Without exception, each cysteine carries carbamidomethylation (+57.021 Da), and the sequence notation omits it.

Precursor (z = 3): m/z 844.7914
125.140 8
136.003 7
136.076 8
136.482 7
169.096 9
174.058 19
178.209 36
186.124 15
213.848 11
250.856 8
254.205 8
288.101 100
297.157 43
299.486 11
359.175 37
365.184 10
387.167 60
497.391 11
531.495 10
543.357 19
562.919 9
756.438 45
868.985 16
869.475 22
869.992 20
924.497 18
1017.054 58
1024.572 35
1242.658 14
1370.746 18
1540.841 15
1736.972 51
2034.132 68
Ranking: {"(ac)-MNVLPAQPVGIQSTAGAVPIRNEK": "90%"}
Mods: acetylation on the N-terminus
Chemical formula: C110H186N32O34S
Monoisotopic mass: 2531.3530 Da
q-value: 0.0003
Species: Trichoplusia ni
Precursor neutral mass: 2531.352 Da
Order taken from the database: P5-Q7, P8-V9, G10-I11, S13-V18, P19-K24
Ion assignments: internal-PA at 169.096; b1+ at 174.058; b2+ at 288.101; internal-PAQ at 297.157; a3+ at 359.175; b3+ at 387.167; y6+ at 756.438; y17++ at 868.985; y18-NH3++ at 924.497; y20++ at 1017.054; y12+ at 1242.658; y13+ at 1370.746; y15+ at 1540.841; y17+ at 1736.972

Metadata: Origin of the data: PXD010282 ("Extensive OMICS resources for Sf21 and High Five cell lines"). Organisms in this study: Spodoptera frugiperda and Trichoplusia ni. Experimental condition: strain: High Five; material: cells; extract: tryptic peptides, high pH reversed-phase prefractionated; method: MaxQuant Andromeda peak list, HCD FTMS. Digestion protease: trypsin. The peak lists were processed by MaxQuant, which moves fragments of known charge to their 1+ m/z.